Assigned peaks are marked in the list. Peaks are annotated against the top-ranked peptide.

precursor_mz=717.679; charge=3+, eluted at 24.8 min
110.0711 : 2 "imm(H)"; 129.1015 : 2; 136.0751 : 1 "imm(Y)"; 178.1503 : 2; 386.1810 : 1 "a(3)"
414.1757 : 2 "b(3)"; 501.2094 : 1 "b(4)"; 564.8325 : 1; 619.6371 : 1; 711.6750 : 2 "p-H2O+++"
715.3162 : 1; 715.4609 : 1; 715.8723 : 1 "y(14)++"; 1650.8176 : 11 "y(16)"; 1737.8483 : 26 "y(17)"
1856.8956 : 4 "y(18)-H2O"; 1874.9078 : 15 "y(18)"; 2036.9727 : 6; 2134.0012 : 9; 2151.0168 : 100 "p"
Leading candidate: (+42.01)-AYHSGYGAHGSKHRARAAPD (0.60)
Precursor neutral mass: 2150.015 Da

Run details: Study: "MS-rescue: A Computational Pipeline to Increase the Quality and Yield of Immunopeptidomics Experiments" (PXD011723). The sample derives from Homo sapiens. Was there a digestion step? No, the peptides were measured without protease treatment. These spectra were measured on Orbitrap Fusion Lumos.